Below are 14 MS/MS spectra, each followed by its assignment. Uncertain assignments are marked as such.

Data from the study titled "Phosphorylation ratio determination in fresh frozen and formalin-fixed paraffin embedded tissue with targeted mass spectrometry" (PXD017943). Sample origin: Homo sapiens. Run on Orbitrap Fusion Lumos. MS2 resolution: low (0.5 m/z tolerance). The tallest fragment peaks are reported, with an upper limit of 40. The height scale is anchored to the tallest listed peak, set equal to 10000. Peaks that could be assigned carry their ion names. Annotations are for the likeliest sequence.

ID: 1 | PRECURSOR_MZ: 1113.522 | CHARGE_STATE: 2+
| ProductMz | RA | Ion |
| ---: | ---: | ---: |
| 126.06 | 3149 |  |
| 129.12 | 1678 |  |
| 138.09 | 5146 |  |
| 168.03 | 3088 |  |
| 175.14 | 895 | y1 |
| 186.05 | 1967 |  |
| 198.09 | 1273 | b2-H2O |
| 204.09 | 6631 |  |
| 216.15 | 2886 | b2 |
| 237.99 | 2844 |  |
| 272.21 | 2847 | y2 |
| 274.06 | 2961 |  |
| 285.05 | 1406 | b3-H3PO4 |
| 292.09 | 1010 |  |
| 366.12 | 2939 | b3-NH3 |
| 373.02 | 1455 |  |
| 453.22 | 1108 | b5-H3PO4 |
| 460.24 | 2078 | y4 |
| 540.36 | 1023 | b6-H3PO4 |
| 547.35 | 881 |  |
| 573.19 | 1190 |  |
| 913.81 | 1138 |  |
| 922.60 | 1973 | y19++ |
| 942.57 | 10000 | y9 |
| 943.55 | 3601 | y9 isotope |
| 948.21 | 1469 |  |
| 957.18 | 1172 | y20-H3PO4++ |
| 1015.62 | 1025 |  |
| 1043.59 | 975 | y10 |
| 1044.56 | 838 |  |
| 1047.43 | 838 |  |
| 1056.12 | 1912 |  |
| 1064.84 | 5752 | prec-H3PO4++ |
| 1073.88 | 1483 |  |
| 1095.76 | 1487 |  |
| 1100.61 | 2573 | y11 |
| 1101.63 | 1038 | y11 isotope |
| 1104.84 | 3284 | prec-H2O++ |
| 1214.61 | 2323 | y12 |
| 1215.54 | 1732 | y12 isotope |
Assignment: SKS(+79.97)PASTSSVNGTPGSQLSTPR (confidence 0.80) / SKSPAS(+79.97)TSSVNGTPGSQLSTPR (confidence 0.05)
Organism: Homo sapiens

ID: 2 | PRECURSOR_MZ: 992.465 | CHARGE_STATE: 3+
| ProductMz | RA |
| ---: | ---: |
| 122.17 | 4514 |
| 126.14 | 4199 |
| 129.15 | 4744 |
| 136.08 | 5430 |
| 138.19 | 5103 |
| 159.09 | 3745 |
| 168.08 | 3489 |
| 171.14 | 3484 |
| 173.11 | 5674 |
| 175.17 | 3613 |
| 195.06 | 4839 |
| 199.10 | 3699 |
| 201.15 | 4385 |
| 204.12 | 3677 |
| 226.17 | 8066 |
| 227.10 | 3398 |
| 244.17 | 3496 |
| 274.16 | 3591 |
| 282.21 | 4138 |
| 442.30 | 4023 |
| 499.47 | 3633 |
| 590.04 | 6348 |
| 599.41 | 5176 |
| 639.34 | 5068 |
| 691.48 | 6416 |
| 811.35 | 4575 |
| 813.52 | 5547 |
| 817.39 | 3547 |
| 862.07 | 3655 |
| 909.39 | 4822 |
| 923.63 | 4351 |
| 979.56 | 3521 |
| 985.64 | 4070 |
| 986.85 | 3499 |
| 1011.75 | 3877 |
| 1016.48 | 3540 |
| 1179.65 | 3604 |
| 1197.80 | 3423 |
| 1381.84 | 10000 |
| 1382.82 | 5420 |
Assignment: unidentified

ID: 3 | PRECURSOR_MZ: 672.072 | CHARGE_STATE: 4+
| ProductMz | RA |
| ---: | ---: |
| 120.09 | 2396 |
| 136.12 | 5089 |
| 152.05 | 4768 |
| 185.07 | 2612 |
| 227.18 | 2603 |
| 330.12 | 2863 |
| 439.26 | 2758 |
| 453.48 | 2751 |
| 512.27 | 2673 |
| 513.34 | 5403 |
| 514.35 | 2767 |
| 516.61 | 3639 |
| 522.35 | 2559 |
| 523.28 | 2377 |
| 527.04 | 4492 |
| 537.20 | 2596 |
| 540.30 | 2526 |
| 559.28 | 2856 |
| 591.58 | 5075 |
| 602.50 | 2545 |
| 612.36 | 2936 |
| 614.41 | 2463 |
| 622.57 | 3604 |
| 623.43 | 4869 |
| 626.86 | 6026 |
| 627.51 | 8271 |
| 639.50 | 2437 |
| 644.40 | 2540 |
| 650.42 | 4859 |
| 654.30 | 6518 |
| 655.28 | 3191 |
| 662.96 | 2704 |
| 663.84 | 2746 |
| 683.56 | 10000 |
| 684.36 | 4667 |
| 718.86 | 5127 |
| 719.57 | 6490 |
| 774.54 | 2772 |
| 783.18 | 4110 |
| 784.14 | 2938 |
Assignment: no confident match

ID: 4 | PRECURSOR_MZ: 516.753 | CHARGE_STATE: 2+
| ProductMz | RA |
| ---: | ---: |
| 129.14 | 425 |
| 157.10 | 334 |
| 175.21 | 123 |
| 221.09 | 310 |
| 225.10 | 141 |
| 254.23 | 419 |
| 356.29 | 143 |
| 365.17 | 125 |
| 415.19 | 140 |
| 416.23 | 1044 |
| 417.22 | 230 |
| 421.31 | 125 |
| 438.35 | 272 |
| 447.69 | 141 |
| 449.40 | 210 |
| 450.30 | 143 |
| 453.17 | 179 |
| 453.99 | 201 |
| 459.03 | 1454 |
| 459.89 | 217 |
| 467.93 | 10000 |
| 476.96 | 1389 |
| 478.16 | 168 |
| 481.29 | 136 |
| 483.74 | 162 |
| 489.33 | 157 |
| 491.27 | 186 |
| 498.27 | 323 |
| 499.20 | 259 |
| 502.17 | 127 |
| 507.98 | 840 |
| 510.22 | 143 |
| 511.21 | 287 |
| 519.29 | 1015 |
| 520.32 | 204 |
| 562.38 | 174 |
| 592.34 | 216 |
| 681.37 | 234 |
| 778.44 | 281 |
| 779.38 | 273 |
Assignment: none found

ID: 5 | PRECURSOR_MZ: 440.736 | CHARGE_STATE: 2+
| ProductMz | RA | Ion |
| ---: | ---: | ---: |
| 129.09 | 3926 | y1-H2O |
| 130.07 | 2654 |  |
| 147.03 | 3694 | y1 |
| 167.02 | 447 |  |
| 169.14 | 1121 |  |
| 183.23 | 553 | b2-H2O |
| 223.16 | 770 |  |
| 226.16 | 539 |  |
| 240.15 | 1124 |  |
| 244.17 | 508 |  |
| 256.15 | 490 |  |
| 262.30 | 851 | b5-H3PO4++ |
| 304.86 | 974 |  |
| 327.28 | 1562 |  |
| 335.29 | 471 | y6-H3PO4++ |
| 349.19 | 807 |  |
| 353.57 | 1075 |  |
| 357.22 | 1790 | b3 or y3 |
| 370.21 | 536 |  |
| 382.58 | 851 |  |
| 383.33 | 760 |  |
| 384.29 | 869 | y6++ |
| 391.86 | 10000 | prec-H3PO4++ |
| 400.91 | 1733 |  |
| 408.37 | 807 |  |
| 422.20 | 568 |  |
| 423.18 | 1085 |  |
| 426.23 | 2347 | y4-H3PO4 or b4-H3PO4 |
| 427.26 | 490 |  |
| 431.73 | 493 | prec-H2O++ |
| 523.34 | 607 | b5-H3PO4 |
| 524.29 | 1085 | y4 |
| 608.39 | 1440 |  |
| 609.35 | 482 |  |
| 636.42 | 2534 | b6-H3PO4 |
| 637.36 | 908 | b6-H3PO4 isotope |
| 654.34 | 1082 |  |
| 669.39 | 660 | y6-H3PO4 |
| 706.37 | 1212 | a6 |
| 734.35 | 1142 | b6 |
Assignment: LSRS(+79.97)PLK (confidence 0.85)
Molecular formula: C35H66N11O13P
Calculated mass: 879.4579 Da
Matched intensity: 60%
Order not shown by the fragments: S2-R3, S4-L6

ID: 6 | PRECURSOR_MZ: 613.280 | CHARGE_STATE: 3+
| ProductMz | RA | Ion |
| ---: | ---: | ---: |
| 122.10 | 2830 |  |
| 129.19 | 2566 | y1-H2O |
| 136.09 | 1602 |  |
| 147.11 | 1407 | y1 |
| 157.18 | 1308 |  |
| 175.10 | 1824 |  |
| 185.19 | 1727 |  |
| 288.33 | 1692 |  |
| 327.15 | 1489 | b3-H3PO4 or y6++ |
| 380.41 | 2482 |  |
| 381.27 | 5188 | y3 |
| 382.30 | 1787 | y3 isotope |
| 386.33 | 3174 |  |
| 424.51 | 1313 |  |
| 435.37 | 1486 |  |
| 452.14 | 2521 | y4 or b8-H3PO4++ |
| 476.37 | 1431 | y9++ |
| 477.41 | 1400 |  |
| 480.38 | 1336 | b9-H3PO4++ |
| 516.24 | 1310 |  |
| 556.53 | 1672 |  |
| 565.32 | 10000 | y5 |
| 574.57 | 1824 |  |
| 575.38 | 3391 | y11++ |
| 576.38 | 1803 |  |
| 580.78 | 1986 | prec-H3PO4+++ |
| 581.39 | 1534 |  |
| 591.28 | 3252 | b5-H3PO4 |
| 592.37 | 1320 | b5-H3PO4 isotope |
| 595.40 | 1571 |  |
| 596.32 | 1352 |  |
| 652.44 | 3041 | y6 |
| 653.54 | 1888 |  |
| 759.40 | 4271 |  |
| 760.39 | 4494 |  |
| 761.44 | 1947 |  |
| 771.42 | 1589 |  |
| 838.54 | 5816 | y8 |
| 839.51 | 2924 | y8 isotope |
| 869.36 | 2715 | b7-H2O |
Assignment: T(+79.97)RSPS(+79.97)PTLGESLAPHK (confidence 0.50) / T(+79.97)RS(+79.97)PSPTLGESLAPHK (confidence 0.35) / TRS(+79.97)PS(+79.97)PTLGESLAPHK (confidence 0.10)
Organism: Homo sapiens

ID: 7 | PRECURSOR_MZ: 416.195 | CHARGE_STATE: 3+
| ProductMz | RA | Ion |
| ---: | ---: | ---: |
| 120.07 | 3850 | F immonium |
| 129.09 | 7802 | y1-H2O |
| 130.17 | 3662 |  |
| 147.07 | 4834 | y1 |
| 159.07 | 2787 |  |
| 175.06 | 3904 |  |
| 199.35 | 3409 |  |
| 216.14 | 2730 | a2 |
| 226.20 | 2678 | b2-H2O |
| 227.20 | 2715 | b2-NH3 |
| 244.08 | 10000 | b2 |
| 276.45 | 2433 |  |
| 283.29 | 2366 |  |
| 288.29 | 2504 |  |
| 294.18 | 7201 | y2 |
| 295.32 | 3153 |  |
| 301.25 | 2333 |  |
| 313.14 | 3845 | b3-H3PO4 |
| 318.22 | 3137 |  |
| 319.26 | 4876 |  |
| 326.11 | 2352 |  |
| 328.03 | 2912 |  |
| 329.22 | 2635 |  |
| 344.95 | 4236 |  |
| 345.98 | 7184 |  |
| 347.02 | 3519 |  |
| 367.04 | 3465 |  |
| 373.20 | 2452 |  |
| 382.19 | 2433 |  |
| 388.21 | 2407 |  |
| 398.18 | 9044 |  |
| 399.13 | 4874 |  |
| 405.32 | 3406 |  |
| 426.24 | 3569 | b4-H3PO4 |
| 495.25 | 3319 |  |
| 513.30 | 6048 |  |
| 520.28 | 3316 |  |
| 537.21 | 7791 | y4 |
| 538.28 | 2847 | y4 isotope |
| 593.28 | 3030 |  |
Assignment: KDS(+79.97)LSVNEFK (confidence 0.55) / KDSLS(+79.97)VNEFK (confidence 0.45)
Organism: Homo sapiens

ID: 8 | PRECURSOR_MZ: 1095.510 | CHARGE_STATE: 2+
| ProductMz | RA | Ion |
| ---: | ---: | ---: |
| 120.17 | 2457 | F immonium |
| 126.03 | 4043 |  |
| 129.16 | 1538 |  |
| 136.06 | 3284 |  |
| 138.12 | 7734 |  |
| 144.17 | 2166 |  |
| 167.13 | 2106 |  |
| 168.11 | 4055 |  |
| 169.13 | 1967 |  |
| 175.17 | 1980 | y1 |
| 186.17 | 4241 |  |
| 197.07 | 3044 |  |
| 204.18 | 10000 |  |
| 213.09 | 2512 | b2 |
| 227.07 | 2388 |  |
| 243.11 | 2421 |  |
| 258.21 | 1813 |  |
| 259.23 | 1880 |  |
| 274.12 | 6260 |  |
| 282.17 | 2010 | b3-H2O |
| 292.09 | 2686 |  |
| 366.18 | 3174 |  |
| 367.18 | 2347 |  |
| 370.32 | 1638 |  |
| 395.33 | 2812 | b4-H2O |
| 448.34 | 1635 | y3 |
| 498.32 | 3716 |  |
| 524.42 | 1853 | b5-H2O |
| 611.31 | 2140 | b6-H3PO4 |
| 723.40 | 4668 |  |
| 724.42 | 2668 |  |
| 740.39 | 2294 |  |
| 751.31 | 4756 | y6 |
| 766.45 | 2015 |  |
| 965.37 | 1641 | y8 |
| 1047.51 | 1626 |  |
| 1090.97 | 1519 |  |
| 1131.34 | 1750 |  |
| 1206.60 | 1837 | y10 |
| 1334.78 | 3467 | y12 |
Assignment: VLSIES(+79.97)FGALQDVSESSWR (confidence 0.45) / VLS(+79.97)IESFGALQDVSESSWR (confidence 0.40)
Organism: Homo sapiens

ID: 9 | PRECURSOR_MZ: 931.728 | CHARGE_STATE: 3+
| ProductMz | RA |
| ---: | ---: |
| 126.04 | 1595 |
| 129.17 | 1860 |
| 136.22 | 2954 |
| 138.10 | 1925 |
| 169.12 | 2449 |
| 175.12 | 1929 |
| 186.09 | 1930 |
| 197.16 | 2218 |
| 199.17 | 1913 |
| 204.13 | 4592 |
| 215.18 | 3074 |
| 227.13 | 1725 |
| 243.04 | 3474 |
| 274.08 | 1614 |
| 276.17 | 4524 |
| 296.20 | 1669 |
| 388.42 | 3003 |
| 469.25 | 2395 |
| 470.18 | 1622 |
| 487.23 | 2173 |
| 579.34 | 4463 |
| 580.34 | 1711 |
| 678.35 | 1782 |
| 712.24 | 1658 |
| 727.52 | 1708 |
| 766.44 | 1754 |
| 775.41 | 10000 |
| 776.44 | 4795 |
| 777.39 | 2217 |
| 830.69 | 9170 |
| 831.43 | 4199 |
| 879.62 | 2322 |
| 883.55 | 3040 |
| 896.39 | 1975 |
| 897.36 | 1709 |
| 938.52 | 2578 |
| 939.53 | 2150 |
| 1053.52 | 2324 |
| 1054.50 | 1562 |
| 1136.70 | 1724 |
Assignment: unknown

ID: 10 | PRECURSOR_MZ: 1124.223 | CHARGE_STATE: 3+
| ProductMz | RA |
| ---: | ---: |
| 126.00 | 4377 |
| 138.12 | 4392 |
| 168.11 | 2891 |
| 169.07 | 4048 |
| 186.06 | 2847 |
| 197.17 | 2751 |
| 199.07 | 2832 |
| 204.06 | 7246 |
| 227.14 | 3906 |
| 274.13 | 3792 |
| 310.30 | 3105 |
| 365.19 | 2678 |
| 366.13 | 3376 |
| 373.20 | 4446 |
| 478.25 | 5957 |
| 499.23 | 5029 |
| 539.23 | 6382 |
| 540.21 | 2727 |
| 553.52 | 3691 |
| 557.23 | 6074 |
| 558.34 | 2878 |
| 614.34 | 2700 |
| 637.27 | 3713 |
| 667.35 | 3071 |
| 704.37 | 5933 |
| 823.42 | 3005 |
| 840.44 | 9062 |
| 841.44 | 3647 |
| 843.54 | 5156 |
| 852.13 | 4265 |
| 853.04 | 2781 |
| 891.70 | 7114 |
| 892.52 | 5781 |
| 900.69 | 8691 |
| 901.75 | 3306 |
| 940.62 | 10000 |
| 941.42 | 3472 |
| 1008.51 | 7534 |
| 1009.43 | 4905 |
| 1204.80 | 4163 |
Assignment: no peptide assigned

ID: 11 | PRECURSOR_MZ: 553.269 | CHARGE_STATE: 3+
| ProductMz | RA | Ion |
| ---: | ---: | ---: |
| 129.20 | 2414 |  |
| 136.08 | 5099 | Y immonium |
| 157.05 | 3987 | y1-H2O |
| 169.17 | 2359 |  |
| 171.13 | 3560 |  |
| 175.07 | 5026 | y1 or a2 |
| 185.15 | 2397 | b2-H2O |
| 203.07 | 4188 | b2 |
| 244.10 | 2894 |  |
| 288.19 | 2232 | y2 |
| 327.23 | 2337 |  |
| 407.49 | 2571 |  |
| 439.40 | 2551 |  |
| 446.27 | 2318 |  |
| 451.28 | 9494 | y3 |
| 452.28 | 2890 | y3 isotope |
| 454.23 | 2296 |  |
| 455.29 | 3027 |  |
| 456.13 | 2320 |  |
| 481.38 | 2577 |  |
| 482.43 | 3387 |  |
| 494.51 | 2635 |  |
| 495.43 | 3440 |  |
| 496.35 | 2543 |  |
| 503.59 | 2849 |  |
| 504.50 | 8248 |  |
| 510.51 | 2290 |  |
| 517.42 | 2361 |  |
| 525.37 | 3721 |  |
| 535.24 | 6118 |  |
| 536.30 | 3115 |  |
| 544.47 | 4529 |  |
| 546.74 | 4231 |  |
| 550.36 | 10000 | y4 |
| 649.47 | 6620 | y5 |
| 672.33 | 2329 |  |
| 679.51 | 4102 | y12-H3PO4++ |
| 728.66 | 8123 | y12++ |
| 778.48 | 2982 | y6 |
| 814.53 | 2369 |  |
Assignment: SDGLRS(+79.97)PSEVVYLR (confidence 0.80) / SDGLRSPS(+79.97)EVVYLR (confidence 0.15)
Organism: Homo sapiens

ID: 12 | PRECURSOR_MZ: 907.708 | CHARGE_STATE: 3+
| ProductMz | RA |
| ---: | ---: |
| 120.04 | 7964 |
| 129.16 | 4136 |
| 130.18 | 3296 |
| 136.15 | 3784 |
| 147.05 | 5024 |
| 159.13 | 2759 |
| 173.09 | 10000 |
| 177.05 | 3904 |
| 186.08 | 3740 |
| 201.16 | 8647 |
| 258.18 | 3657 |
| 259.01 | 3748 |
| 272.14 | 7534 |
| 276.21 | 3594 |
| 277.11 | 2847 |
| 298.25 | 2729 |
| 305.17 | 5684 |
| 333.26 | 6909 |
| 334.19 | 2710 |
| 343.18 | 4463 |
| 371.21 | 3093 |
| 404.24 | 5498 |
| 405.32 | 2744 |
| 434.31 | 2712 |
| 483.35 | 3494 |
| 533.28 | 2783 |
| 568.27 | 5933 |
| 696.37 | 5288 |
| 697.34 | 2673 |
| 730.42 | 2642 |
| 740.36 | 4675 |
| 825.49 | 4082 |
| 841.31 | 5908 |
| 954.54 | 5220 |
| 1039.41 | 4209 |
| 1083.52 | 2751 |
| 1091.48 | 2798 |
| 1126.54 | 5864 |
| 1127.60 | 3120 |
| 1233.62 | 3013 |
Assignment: no confident match

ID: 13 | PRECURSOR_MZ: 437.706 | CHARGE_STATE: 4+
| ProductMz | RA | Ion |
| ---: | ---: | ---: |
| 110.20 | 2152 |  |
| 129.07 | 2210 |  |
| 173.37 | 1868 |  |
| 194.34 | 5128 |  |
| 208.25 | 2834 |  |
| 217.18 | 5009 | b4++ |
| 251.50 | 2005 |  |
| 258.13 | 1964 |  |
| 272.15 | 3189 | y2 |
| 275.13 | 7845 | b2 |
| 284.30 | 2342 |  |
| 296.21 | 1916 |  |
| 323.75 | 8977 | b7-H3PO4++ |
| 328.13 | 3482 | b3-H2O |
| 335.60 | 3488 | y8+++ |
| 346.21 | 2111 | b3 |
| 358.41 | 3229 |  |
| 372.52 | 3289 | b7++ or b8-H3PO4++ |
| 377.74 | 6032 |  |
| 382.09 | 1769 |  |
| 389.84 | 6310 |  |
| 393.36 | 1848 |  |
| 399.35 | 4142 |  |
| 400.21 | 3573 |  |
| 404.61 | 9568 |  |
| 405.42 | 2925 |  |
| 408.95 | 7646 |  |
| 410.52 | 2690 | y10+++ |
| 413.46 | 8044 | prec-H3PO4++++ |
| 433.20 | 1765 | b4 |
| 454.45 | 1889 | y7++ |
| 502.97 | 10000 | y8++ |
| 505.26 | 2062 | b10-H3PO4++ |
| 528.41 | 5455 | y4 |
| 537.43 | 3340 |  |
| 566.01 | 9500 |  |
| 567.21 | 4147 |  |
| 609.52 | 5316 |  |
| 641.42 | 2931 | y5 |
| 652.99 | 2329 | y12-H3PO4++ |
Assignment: HHASSGS(+79.97)PEHLQKPR (confidence 0.85) / HHASS(+79.97)GSPEHLQKPR (confidence 0.10)
Molecular formula: C70H111N26O25P
Calculated mass: 1746.7951 Da
Matched intensity: 45%
Organism: Homo sapiens
Order not shown by the fragments: G6-S7, E9-H10, Q12-K13, P14-R15

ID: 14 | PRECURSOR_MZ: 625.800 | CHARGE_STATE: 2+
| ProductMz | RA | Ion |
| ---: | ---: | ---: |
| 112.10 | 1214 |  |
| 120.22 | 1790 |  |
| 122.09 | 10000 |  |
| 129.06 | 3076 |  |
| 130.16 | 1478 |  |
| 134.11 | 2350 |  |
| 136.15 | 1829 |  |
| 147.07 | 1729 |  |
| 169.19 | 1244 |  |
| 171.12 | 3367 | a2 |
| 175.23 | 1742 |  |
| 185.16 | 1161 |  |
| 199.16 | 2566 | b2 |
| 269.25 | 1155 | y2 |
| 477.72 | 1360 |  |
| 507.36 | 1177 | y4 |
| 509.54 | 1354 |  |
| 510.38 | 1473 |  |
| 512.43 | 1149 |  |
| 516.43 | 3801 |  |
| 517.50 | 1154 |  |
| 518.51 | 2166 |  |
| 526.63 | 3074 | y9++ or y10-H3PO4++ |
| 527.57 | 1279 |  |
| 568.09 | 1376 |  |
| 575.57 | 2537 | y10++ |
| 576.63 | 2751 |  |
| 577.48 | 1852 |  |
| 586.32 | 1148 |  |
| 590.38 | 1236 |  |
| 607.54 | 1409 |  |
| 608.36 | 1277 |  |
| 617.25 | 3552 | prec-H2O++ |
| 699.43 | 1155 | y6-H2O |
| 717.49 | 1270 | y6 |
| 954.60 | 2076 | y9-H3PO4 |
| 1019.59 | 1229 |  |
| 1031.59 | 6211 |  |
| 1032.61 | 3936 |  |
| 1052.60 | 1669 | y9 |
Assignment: TPPAS(+79.97)PLHTHI (confidence 0.98)
Molecular formula: C53H84N15O18P
Calculated mass: 1249.5856 Da
Matched intensity: 27%
Organism: Homo sapiens
Order not shown by the fragments: P3-S5, P6-L7, H8-T9, H10-I11